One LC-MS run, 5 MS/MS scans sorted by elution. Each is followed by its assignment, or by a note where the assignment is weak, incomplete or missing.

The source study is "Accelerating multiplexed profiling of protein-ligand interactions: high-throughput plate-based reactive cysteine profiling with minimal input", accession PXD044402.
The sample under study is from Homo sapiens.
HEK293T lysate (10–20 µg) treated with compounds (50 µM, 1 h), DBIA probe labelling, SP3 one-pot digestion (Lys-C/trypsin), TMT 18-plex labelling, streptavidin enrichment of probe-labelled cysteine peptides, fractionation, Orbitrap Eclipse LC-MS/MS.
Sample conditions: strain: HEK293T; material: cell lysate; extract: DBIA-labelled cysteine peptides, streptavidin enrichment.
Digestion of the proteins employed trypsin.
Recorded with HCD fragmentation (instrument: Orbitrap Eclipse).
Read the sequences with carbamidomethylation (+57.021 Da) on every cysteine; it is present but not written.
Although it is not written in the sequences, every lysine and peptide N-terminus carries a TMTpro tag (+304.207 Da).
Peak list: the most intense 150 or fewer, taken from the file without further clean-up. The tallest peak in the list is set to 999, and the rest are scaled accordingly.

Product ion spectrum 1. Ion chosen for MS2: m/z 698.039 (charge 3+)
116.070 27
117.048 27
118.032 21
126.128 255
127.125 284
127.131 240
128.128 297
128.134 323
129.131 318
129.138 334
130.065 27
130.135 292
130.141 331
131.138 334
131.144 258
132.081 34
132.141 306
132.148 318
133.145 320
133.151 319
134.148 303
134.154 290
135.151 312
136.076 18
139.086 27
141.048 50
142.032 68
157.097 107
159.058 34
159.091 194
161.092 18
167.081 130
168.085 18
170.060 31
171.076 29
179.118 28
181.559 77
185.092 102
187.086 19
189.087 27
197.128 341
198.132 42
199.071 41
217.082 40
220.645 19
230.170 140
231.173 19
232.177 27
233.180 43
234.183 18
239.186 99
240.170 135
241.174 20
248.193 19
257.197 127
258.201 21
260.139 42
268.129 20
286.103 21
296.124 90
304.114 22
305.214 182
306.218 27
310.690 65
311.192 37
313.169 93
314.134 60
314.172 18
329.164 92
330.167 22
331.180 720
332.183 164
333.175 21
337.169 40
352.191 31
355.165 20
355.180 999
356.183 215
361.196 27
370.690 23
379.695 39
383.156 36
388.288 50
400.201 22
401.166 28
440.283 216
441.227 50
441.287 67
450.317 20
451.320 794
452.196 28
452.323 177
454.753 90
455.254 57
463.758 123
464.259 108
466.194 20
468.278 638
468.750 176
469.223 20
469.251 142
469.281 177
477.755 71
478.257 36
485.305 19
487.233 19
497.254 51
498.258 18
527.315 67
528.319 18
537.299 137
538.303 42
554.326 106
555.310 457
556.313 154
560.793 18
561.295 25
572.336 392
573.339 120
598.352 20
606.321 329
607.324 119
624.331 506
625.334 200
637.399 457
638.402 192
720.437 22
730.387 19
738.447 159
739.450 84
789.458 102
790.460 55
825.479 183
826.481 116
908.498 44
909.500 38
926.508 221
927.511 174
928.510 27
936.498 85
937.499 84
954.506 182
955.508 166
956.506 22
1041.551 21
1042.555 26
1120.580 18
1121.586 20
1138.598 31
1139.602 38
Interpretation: unidentified

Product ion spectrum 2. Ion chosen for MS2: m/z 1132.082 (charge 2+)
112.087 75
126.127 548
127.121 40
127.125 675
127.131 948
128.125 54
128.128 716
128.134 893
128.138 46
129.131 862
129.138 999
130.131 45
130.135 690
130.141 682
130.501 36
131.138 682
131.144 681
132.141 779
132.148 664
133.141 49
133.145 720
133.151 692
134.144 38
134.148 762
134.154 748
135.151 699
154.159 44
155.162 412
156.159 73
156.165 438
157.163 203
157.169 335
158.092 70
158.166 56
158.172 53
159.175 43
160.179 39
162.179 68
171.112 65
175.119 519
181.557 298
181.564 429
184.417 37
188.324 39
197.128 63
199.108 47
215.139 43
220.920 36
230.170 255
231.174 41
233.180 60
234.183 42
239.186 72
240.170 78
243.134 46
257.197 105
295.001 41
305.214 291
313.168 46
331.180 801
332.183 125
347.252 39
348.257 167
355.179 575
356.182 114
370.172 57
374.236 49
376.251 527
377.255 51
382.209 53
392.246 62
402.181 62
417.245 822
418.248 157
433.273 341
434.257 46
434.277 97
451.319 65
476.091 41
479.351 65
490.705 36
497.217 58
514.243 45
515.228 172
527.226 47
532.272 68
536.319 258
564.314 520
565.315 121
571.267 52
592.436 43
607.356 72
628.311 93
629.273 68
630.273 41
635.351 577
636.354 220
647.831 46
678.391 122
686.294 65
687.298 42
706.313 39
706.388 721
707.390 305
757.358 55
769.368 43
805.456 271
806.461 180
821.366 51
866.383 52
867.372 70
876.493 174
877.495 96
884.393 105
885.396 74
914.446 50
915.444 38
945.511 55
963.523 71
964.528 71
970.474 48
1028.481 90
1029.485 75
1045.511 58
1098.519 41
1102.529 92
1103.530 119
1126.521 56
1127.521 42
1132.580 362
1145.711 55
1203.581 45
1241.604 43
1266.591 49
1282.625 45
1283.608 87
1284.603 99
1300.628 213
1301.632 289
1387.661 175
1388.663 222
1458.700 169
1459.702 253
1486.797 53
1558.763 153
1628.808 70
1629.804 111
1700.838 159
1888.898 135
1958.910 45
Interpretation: none found

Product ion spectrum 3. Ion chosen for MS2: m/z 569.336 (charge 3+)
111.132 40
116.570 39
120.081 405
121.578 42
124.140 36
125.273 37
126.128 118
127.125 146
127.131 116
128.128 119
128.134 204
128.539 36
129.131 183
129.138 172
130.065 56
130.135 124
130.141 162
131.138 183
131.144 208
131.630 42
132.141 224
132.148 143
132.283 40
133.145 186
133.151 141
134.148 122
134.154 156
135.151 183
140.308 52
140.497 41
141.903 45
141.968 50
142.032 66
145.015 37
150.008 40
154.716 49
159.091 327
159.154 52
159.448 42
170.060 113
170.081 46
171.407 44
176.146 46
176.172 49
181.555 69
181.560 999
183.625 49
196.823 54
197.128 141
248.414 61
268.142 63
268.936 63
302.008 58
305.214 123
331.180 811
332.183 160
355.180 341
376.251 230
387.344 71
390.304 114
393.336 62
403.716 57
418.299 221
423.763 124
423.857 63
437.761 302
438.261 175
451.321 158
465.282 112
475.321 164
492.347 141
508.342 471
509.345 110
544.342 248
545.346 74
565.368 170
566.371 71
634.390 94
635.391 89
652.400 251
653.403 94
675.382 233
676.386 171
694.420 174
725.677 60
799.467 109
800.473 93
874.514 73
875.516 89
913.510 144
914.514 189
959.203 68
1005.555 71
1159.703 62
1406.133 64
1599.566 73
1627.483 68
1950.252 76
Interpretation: IFSFNVWGK (prob. 0.99)
Peaks accounted for: 120.081 = immonium F, 126.128 = reporter, 127.125 = reporter, 127.131 = reporter, 128.128 = reporter, 128.134 = reporter, 129.131 = reporter, 129.138 = reporter, 130.135 = reporter, 130.141 = reporter, 131.138 = reporter, 131.144 = reporter, 132.141 = reporter, 132.148 = reporter, 133.145 = reporter, 133.151 = reporter, 134.148 = reporter, 134.154 = reporter, 135.151 = reporter, 159.091 = immonium W, 305.214 = intact tag, 390.304 = a1, 418.299 = b1, 451.321 = y1, 508.342 = y2, 509.345 = y2 13C, 565.368 = b2, 566.371 = b2 13C, 634.390 = b3-H2O, 652.400 = b3, 653.403 = b3 13C, 694.420 = y3, 799.467 = b4, 800.473 = b4 13C, 913.510 = b5

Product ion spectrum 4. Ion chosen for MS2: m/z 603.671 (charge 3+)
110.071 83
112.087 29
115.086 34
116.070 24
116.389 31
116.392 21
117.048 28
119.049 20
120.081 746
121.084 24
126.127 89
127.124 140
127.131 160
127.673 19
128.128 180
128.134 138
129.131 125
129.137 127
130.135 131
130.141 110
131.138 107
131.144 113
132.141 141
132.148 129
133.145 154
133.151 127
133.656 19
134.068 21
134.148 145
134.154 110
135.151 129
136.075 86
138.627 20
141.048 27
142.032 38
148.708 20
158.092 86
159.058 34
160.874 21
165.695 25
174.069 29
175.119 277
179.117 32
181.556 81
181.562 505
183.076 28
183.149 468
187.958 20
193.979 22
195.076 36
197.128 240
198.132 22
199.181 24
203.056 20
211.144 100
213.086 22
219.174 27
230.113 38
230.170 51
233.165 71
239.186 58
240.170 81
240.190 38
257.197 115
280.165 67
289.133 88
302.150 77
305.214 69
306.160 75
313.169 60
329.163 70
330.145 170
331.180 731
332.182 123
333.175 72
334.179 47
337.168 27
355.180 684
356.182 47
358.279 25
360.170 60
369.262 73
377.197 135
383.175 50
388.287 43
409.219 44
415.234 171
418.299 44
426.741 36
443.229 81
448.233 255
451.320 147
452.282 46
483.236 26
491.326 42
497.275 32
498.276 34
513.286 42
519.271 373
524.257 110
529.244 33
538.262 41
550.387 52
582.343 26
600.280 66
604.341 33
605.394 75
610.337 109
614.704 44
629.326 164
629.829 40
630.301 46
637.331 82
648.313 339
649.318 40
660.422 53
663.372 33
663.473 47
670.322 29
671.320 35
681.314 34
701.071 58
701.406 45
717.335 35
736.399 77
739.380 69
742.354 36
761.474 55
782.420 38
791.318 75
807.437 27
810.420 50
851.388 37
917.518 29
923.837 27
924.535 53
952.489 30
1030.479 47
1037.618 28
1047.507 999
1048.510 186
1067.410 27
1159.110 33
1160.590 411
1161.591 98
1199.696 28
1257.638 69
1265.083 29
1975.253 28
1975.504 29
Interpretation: no reliable match

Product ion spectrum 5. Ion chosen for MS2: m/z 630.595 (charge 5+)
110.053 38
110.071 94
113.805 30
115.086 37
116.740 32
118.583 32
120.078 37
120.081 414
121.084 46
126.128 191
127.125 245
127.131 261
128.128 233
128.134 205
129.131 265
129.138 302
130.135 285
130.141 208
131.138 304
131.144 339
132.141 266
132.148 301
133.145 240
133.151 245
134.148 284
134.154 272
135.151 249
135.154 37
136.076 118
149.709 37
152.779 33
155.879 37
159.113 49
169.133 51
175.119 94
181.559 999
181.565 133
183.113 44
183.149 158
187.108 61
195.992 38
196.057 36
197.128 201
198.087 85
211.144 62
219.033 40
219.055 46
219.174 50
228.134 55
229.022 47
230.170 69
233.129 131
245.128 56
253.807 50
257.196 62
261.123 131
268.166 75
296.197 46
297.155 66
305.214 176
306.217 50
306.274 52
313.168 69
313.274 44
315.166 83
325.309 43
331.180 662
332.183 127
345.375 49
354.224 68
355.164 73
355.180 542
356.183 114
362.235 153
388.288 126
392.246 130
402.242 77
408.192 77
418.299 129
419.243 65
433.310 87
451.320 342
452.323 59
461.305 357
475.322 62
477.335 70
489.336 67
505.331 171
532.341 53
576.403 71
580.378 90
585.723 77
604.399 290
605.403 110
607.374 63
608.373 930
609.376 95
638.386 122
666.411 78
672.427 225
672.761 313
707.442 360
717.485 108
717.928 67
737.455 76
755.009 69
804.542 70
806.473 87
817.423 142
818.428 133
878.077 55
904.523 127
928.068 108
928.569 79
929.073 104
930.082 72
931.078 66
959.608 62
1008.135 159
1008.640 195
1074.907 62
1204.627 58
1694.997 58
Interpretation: GVFVQSVLPYFVATKLAKIR (prob. 0.99)
Peaks accounted for: 120.081 = immonium F, 121.084 = immonium F 13C, 126.128 = reporter, 127.125 = reporter, 127.131 = reporter, 128.128 = reporter, 128.134 = reporter, 129.131 = reporter, 129.138 = reporter, 130.135 = reporter, 130.141 = reporter, 131.138 = reporter, 131.144 = reporter, 132.141 = reporter, 132.148 = reporter, 133.145 = reporter, 133.151 = reporter, 134.148 = reporter, 134.154 = reporter, 135.151 = reporter, 135.154 = reporter, 136.076 = immonium Y, 175.119 = y1, 297.155 = internal VQS-H2O, 305.214 = intact tag, 306.217 = intact tag 13C, 315.166 = internal VQS, 362.235 = b1, 408.192 = internal PYF, 433.310 = a2, 461.305 = b2, 580.378 = a3, 585.723 = y10+++, 608.373 = b3, 609.376 = b3 13C, 672.427 = y12+++, 672.761 = y12+++ 13C, 707.442 = b4, 755.009 = y8++, 804.542 = y9++, 878.077 = y10++, 904.523 = b6-H2O, 959.608 = y11++, 1008.135 = y12++, 1008.640 = y12++ 13C